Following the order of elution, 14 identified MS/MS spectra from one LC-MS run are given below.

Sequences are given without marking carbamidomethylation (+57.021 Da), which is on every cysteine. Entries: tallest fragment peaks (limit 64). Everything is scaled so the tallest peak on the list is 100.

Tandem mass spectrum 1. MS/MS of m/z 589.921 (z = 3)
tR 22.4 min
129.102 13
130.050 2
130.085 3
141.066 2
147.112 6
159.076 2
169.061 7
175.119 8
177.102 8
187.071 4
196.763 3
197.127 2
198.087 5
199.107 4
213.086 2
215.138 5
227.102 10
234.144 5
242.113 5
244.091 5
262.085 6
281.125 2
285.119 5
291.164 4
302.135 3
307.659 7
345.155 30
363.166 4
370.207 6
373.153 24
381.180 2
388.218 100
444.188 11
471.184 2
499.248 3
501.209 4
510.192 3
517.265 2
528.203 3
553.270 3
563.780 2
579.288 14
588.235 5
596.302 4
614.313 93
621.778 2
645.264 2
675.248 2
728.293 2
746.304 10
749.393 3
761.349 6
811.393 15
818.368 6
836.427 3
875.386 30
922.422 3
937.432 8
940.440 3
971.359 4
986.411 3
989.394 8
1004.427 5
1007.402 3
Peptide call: EGGFAGSGTEGGM[Oxidation]PEPGSK
Confidence in the match: 99%
Modifications: oxidation on M13; Molecular formula: C72H110N20O30S; From protein: Uncharacterized protein (SMACR_06294, A0A8S9A3K9); Protein positions: 104-122; Neutral mass: 1766.741 Da
Labelled peaks: 129.102 -> y1-H2O; 130.085 -> y1-NH3; 147.112 -> y1; 159.076 -> a2; 169.061 -> b2-H2O; 187.071 -> b2; 199.107 -> PE-CO internal; 227.102 -> PE internal; 234.144 -> y2; 242.113 -> PGS internal; 244.091 -> b3; 262.085 -> GGM[Oxidation] internal; 291.164 -> y3; 307.659 -> y6++; 363.166 -> FAGS internal; 370.207 -> y4-H2O; 373.153 -> b4-H2O; 381.180 -> y7++; 388.218 -> y4; 444.188 -> b5-H2O; 499.248 -> y5-H2O; 501.209 -> b6-H2O; 517.265 -> y5; 588.235 -> b7-H2O; 596.302 -> y6-H2O; 614.313 -> y6; 645.264 -> b8-H2O; 746.304 -> b9-H2O; 761.349 -> y7; 811.393 -> y9-CH4SO; 818.368 -> y8; 875.386 -> y9; 940.440 -> y10-CH4SO; 986.411 -> y10-H2O; 989.394 -> b12-H2O; 1004.427 -> y10; 1007.402 -> b12

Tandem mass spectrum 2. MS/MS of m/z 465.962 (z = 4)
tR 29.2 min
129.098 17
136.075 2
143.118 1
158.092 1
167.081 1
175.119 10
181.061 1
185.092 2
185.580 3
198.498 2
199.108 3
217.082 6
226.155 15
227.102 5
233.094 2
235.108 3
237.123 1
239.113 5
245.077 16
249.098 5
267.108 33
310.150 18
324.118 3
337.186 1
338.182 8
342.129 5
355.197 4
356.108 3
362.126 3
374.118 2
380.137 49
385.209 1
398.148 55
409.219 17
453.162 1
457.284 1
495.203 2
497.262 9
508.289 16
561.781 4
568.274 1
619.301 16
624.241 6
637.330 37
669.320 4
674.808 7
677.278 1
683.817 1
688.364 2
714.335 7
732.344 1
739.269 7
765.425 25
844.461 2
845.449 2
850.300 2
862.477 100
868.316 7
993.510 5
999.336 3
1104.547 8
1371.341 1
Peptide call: HEMPEDEMPKEVAYR
Confidence in the match: 99%
Modifications: none; Molecular formula: C79H121N21O27S2; From protein: Glutamate decarboxylase (SMACR_12755, A0A8S8ZNC3); Protein positions: 56-70; Neutral mass: 1859.819 Da
Labelled peaks: 136.075 -> imm Y; 158.092 -> y1-NH3; 175.119 -> y1; 199.108 -> PE-CO internal; 217.082 -> ED-CO internal; 226.155 -> PK internal; 227.102 -> PE internal; 235.108 -> AY internal; 239.113 -> a2; 245.077 -> ED internal; 249.098 -> b2-H2O; 267.108 -> b2; 324.118 -> PED-H2O internal; 337.186 -> PKE-H2O internal; 338.182 -> y2; 342.129 -> PED internal; 355.197 -> PKE internal; 356.108 -> EDE-H2O internal; 374.118 -> EDE internal; 380.137 -> b3-H2O; 398.148 -> b3; 409.219 -> y3; 495.203 -> b4; 497.262 -> y8++; 508.289 -> y4; 561.781 -> y9++; 619.301 -> y10++; 624.241 -> b5; 637.330 -> y5; 674.808 -> y11-H2O++; 677.278 -> b11++; 683.817 -> y11++; 688.364 -> PKEVAY internal; 732.344 -> y12++; 739.269 -> b6; 765.425 -> y6; 844.461 -> y7-H2O; 845.449 -> y7-NH3; 850.300 -> b7-H2O; 862.477 -> y7; 868.316 -> b7; 993.510 -> y8; 1104.547 -> y9-H2O

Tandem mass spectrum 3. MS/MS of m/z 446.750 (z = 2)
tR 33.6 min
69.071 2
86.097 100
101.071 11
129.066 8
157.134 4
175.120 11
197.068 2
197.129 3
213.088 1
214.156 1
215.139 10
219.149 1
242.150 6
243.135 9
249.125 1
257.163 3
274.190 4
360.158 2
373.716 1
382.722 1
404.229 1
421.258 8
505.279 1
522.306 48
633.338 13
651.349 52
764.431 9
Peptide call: GAIETFVR
Confidence in the match: 99%
Modifications: none; Molecular formula: C40H65N11O12; Neutral mass: 891.485 Da
Labelled peaks: 86.097 -> imm L/I; 101.071 -> a2; 129.066 -> b2; 175.120 -> y1; 214.156 -> a3; 215.139 -> IE-CO internal; 242.150 -> b3; 243.135 -> IE internal; 249.125 -> TF internal; 257.163 -> y2-NH3; 274.190 -> y2; 373.716 -> y6-H2O++; 382.722 -> y6++; 404.229 -> y3-NH3; 421.258 -> y3; 505.279 -> y4-NH3; 522.306 -> y4; 633.338 -> y5-H2O; 651.349 -> y5; 764.431 -> y6

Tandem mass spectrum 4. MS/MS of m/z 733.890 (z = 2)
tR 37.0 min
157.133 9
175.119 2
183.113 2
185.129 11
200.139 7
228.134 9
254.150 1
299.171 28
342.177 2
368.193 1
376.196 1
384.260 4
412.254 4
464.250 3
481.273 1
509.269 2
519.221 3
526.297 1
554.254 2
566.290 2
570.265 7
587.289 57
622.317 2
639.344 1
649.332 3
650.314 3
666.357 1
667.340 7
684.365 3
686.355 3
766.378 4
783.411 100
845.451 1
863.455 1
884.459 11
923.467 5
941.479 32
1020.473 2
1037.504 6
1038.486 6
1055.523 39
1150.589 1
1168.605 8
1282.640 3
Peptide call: ALNLNGTPVPNSNR
Confidence in the match: 99%
Modifications: none; Molecular formula: C61H103N21O21; From protein: RRM domain-containing protein (SMACR_01453, A0A8S8ZVD5); Protein positions: 100-113; Neutral mass: 1465.765 Da
Labelled peaks: 157.133 -> a2; 175.119 -> y1; 185.129 -> b2; 200.139 -> LN-CO internal; 228.134 -> LN internal; 299.171 -> b3; 342.177 -> NLN internal; 376.196 -> y3; 384.260 -> a4; 412.254 -> b4; 509.269 -> b5-NH3; 526.297 -> b5; 566.290 -> b6-NH3; 570.265 -> y5-NH3; 587.289 -> y5; 666.357 -> b7-H2O; 667.340 -> b7-NH3; 684.365 -> b7; 686.355 -> y6; 766.378 -> y7-NH3; 783.411 -> y7; 863.455 -> b9-NH3; 884.459 -> y8; 923.467 -> y9-H2O; 941.479 -> y9; 1037.504 -> y10-H2O; 1038.486 -> y10-NH3; 1055.523 -> y10; 1150.589 -> y11-H2O; 1168.605 -> y11; 1282.640 -> y12

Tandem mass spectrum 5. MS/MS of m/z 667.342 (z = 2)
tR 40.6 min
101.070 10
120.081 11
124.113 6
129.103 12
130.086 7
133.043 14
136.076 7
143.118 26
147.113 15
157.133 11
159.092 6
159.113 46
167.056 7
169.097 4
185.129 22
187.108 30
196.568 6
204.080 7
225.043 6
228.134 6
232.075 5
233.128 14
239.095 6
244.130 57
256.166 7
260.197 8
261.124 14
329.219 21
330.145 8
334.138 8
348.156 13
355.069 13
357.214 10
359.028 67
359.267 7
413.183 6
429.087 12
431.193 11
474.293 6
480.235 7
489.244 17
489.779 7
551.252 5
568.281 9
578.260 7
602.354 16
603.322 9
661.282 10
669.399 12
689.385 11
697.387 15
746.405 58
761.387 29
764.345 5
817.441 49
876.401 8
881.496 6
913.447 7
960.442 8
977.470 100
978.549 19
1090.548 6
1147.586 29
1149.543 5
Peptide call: SVGICAGSGADVLK
Confidence in the match: 99%
Modifications: only the fixed ones; Molecular formula: C55H96N16O20S; From protein: Uncharacterized protein (SMACR_06411, A0A8S8ZEP7); Protein positions: 255-268; Neutral mass: 1332.669 Da
Labelled peaks: 129.103 -> y1-H2O; 130.086 -> y1-NH3; 133.043 -> imm C(cam); 147.113 -> y1; 159.113 -> a2; 169.097 -> b2-H2O; 187.108 -> b2; 204.080 -> CA-CO internal; 232.075 -> CA internal; 244.130 -> b3; 260.197 -> y2; 329.219 -> a4; 357.214 -> b4; 359.267 -> y3; 474.293 -> y4; 480.235 -> y10-H2O++; 489.244 -> y10++; 602.354 -> y6; 689.385 -> y7; 746.405 -> y8; 817.441 -> y9; 960.442 -> y10-NH3; 977.470 -> y10; 1090.548 -> y11; 1147.586 -> y12

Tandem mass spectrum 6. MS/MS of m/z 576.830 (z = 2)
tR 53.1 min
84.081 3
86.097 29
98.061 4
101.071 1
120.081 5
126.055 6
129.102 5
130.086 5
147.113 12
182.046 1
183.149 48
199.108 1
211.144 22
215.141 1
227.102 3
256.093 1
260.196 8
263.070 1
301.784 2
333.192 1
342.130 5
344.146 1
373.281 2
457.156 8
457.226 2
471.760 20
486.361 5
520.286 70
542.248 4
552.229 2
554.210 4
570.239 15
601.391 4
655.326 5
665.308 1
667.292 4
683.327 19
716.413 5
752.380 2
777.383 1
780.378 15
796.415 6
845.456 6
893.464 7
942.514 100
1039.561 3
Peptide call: LPPEDDLIIK
Confidence in the match: 99%
Modifications: none; Molecular formula: C53H89N11O17; From protein: RNA helicase (SMACR_07645, A0A8S8ZWU4); Protein positions: 164-173; Neutral mass: 1151.645 Da
Labelled peaks: 84.081 -> imm K-NH3; 86.097 -> imm L/I; 129.102 -> y1-H2O; 130.086 -> y1-NH3; 147.113 -> y1; 183.149 -> a2; 199.108 -> PE-CO internal; 211.144 -> b2; 227.102 -> PE internal; 260.196 -> y2; 342.130 -> PED internal; 344.146 -> DDL internal; 373.281 -> y3; 457.156 -> PEDD internal; 457.226 -> DDLI internal; 471.760 -> y8++; 486.361 -> y4; 520.286 -> y9++; 554.210 -> PPEDD internal; 570.239 -> PEDDL internal; 601.391 -> y5; 667.292 -> b6; 683.327 -> PEDDLI internal; 716.413 -> y6; 752.380 -> a7; 780.378 -> b7; 845.456 -> y7; 893.464 -> b8; 942.514 -> y8; 1039.561 -> y9

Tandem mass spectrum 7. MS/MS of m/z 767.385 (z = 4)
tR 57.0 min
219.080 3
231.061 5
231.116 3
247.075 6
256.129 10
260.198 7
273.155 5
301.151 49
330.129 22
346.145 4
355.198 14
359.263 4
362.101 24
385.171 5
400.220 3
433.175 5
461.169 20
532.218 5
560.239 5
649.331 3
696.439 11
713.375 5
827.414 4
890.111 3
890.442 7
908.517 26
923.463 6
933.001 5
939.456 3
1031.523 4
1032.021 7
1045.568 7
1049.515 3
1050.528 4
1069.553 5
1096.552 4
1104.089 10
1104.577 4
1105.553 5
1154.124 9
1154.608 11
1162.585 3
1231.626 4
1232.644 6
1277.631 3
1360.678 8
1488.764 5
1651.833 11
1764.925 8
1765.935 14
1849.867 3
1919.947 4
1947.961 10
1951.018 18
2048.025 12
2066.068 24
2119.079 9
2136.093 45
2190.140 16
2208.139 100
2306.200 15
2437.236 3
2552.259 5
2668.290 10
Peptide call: SNVVDDMVAANSVLYKEGEHPDHTVVIK
Confidence in the match: 99%
Modifications: none; Molecular formula: C133H212N36O45S; From protein: inositol-3-phosphate synthase (SMACR_06543, A0A8S8ZXD5); Protein positions: 381-408; Neutral mass: 3065.511 Da
Labelled peaks: 219.080 -> DM-CO internal; 231.061 -> DD internal; 231.116 -> MV internal; 247.075 -> DM internal; 260.198 -> y2; 273.155 -> a3; 301.151 -> b3; 330.129 -> VDD internal; 359.263 -> y3; 362.101 -> DDM internal; 400.220 -> b4; 461.169 -> VDDM internal; 649.331 -> PDHTVV internal; 696.439 -> y6; 908.517 -> y8; 1045.568 -> y9; 1104.089 -> y20++; 1231.626 -> y11; 1360.678 -> y12; 1488.764 -> y13; 1651.833 -> y14; 1764.925 -> y15; 1765.935 -> y15 iso1; 1951.018 -> y17; 2048.025 -> y18-NH3; 2119.079 -> y19-NH3; 2136.093 -> y19; 2190.140 -> y20-NH3; 2306.200 -> y21; 2437.236 -> y22; 2552.259 -> y23

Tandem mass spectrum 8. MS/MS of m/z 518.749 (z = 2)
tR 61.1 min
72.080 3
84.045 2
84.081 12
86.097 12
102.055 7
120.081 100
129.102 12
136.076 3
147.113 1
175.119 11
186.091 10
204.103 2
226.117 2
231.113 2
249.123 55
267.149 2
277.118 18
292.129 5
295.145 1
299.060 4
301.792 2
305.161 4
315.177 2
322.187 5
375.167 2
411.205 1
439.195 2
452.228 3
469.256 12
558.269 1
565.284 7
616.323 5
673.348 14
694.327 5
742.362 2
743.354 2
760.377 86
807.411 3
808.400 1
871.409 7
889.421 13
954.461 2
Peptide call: FESGFFFR
Confidence in the match: 99%
Modifications: none; Molecular formula: C52H65N11O12; From protein: Glycolipid 2-alpha-mannosyltransferase (SMACR_04663, A0A8S8ZQE2); Protein positions: 218-225; Neutral mass: 1035.483 Da
Labelled peaks: 84.045 -> imm E-H2O; 102.055 -> imm E; 120.081 -> imm F; 175.119 -> y1; 249.123 -> a2; 267.149 -> FF-CO internal; 277.118 -> b2; 292.129 -> SGF internal; 295.145 -> FF internal; 305.161 -> y2-NH3; 322.187 -> y2; 439.195 -> SGFF internal; 452.228 -> y3-NH3; 469.256 -> y3; 616.323 -> y4; 673.348 -> y5; 742.362 -> y6-H2O; 743.354 -> y6-NH3; 760.377 -> y6; 871.409 -> y7-H2O; 889.421 -> y7

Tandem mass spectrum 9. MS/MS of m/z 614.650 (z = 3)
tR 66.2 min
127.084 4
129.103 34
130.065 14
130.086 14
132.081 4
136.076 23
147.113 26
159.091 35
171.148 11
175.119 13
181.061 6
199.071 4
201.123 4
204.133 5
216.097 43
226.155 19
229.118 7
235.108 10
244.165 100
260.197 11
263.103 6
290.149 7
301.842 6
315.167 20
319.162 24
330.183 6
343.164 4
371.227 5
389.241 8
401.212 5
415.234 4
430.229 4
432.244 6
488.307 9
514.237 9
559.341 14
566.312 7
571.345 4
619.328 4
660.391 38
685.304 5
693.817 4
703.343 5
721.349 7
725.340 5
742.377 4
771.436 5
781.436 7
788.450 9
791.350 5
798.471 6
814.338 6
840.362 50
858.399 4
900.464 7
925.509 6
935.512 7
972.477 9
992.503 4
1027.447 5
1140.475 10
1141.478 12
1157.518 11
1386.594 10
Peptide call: SQVFSTAADFQTAVEIK
Confidence in the match: 99%
Modifications: none; Molecular formula: C82H128N20O28; From protein: Iron-sulfur cluster biogenesis chaperone, mitochondrial (SMACR_03781, A0A8S8ZHR6); Protein positions: 461-477; Neutral mass: 1840.928 Da
Labelled peaks: 129.103 -> y1-H2O; 130.086 -> y1-NH3; 147.113 -> y1; 199.071 -> b2-NH3; 216.097 -> b2; 260.197 -> y2; 315.167 -> b3; 371.227 -> y3-H2O; 389.241 -> y3; 488.307 -> y4; 559.341 -> y5; 660.391 -> y6; 703.343 -> b7-H2O; 721.349 -> b7; 788.450 -> y7; 935.512 -> y8

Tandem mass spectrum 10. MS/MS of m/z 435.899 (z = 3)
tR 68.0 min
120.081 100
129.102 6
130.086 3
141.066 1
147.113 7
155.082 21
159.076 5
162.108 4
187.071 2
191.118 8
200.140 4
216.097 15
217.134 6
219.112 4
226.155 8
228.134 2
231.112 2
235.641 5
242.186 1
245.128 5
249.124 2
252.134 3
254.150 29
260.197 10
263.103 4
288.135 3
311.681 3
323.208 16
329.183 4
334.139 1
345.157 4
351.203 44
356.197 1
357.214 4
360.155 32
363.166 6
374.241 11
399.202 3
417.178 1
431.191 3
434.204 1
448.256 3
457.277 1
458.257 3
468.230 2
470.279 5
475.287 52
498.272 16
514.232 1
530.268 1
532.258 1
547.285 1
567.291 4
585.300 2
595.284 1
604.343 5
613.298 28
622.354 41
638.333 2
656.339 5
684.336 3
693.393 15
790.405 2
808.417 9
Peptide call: PGVPFDAFTNLK
Confidence in the match: 99%
Modifications: none; Molecular formula: C62H92N14O17; From protein: Uncharacterized protein (SMACR_03483, A0A8S8ZQJ9); Protein positions: 2-13; Neutral mass: 1304.675 Da
Labelled peaks: 120.081 -> imm F; 129.102 -> y1-H2O; 130.086 -> y1-NH3; 147.113 -> y1; 155.082 -> b2; 159.076 -> DA-CO internal; 187.071 -> DA internal; 191.118 -> AF-CO internal; 200.140 -> NL-CO internal; 216.097 -> TN internal; 217.134 -> PF-CO internal; 219.112 -> AF internal; 226.155 -> a3; 228.134 -> NL internal; 231.112 -> FT-H2O internal; 242.186 -> y2-H2O; 245.128 -> PF internal; 249.124 -> FT internal; 254.150 -> b3; 260.197 -> y2; 263.103 -> FD internal; 311.681 -> y5++; 323.208 -> a4; 329.183 -> TNL internal; 334.139 -> FDA internal; 345.157 -> FTN-H2O internal; 351.203 -> b4; 357.214 -> y3-NH3; 360.155 -> PFD internal; 363.166 -> FTN internal; 374.241 -> y3; 431.191 -> PFDA internal; 434.204 -> AFTN internal; 457.277 -> y4-H2O; 458.257 -> y4-NH3; 470.279 -> a5; 475.287 -> y4; 498.272 -> b5; 585.300 -> a6; 595.284 -> b6-H2O; 604.343 -> y5-H2O; 613.298 -> b6; 622.354 -> y5; 656.339 -> a7; 684.336 -> b7; 693.393 -> y6; 790.405 -> y7-H2O; 808.417 -> y7

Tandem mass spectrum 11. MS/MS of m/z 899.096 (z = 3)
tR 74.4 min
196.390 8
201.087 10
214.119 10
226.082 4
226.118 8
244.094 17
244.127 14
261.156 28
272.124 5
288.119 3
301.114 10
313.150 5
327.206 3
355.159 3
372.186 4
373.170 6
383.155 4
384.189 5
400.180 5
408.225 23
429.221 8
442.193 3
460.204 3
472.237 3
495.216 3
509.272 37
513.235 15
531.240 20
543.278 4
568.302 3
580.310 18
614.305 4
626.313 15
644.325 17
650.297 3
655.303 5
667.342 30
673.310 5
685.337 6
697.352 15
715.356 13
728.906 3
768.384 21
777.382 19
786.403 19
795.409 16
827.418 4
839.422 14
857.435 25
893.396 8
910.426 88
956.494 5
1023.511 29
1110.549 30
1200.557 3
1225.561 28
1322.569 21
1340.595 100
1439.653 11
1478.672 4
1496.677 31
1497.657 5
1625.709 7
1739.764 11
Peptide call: TAAESAIAAAVNEGVDDSIDQSATFNK
Confidence in the match: 99%
Modifications: none; Molecular formula: C112H179N31O46; From protein: Uncharacterized protein (SMACR_01291, A0A8S8ZZR1); Protein positions: 217-243; Neutral mass: 2694.266 Da
Labelled peaks: 201.087 -> AE internal; 214.119 -> VN internal; 226.082 -> NE-H2O internal; 226.118 -> b3-H2O; 244.094 -> NE internal; 244.127 -> b3; 261.156 -> y2; 272.124 -> AAE internal; 288.119 -> AES internal; 301.114 -> NEG internal; 355.159 -> b4-H2O; 373.170 -> b4; 400.180 -> VNEG internal; 408.225 -> y3; 442.193 -> b5-H2O; 460.204 -> b5; 509.272 -> y4; 513.235 -> b6-H2O; 531.240 -> b6; 580.310 -> y5; 626.313 -> b7-H2O; 644.325 -> b7; 667.342 -> y6; 697.352 -> b8-H2O; 715.356 -> b8; 768.384 -> b9-H2O; 777.382 -> y7-H2O; 786.403 -> b9; 795.409 -> y7; 839.422 -> b10-H2O; 857.435 -> b10; 893.396 -> y8-NH3; 910.426 -> y8; 956.494 -> b11; 1023.511 -> y9; 1110.549 -> y10; 1225.561 -> y11; 1322.569 -> y12-H2O; 1340.595 -> y12; 1439.653 -> y13; 1478.672 -> y14-H2O; 1496.677 -> y14; 1625.709 -> y15; 1739.764 -> y16

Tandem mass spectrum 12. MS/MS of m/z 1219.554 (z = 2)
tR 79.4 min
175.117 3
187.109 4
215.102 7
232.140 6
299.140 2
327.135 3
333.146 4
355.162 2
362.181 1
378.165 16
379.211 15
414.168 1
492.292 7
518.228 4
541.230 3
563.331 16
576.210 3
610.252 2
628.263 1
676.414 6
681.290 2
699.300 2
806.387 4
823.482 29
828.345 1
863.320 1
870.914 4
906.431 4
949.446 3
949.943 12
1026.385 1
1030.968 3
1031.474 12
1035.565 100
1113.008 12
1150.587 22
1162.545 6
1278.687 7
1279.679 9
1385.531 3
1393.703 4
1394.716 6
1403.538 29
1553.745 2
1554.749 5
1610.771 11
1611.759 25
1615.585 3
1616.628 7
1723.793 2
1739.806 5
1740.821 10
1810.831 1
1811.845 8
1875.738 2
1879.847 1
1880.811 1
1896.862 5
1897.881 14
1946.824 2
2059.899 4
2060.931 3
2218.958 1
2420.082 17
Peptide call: DVYYSAEGCDKDPDFIAIFGR
Confidence in the match: 99%
Modifications: only the fixed ones; Molecular formula: C109H156N26O36S; From protein: Uncharacterized protein (SMACR_05495, A0A8S8ZTU5); Protein positions: 185-205; Neutral mass: 2437.093 Da
Labelled peaks: 175.117 -> y1; 187.109 -> a2; 215.102 -> b2; 232.140 -> y2; 299.140 -> YY-CO internal; 327.135 -> YY internal; 362.181 -> y3-NH3; 378.165 -> b3; 379.211 -> y3; 414.168 -> YYS internal; 492.292 -> y4; 541.230 -> b4; 563.331 -> y5; 610.252 -> b5-H2O; 628.263 -> b5; 676.414 -> y6; 681.290 -> b6-H2O; 699.300 -> b6; 823.482 -> y7; 828.345 -> b7; 949.446 -> y17++; 1030.968 -> y18++; 1035.565 -> y9; 1150.587 -> y10; 1278.687 -> y11; 1385.531 -> b12-H2O; 1393.703 -> y12; 1403.538 -> b12; 1553.745 -> y13; 1610.771 -> y14; 1739.806 -> y15; 1740.821 -> y15 iso1; 1810.831 -> y16; 1879.847 -> y17-H2O; 1897.881 -> y17; 1946.824 -> b17; 2059.899 -> b18; 2060.931 -> y18

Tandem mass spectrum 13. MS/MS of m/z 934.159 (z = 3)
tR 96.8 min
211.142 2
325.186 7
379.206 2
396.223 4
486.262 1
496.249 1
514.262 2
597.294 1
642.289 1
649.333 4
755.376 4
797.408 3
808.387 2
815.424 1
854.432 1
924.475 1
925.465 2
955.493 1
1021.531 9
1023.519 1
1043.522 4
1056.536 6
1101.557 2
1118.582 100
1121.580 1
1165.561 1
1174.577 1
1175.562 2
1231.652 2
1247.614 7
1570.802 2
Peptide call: AAASGGVTTVIDMPLNAIPPTTTLEGFR
Confidence in the match: 90%
Modifications: none; Molecular formula: C123H202N32O40S; From protein: Amidohydrolase-related domain-containing protein (SMACR_08732, A0A8S9A374); Protein positions: 103-130; Neutral mass: 2799.455 Da
Labelled peaks: 211.142 -> PL internal; 325.186 -> PLN internal; 379.206 -> y3; 396.223 -> PLNA internal; 496.249 -> b7-H2O; 514.262 -> b7; 597.294 -> b8-H2O; 797.408 -> b10-H2O; 815.424 -> b10; 924.475 -> y8; 1021.531 -> y9; 1043.522 -> b12; 1101.557 -> y10-NH3; 1118.582 -> y10; 1174.577 -> b13; 1231.652 -> y11

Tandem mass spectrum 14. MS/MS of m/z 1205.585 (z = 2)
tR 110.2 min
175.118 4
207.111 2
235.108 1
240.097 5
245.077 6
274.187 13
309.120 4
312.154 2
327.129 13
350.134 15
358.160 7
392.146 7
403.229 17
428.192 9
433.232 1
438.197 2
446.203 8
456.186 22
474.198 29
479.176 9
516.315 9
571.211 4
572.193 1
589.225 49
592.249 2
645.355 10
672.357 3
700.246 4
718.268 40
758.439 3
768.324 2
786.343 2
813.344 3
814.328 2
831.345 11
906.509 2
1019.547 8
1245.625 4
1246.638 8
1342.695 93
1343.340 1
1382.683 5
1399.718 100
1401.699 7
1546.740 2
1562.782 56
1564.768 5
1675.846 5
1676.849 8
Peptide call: QQSFDEIYGPPENFLEIEVR
Confidence in the match: 99%
Modifications: none; Molecular formula: C109H160N26O36; From protein: Sorting nexin-3 (SMACR_12098, A0A8S8ZN66); Protein positions: 9-28; Neutral mass: 2409.155 Da
Labelled peaks: 175.118 -> y1; 207.111 -> SF-CO internal; 235.108 -> SF internal; 240.097 -> b2-NH3; 245.077 -> DE internal; 274.187 -> y2; 327.129 -> b3-NH3; 350.134 -> SFD internal; 358.160 -> DEI internal; 392.146 -> FDE internal; 403.229 -> y3; 438.197 -> PPEN internal; 474.198 -> b4-NH3; 479.176 -> SFDE internal; 516.315 -> y4; 589.225 -> b5-NH3; 645.355 -> y5; 718.268 -> b6-NH3; 758.439 -> y6; 831.345 -> b7-NH3; 1019.547 -> y8; 1342.695 -> y11; 1382.683 -> y12-NH3; 1399.718 -> y12; 1562.782 -> y13

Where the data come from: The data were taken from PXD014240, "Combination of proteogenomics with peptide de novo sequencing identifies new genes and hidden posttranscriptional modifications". Species sampled: Sordaria macrospora. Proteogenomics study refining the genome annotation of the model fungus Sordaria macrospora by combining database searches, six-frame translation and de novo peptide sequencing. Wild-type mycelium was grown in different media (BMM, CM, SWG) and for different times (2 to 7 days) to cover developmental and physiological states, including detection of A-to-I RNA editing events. Enzyme used for proteolysis: trypsin.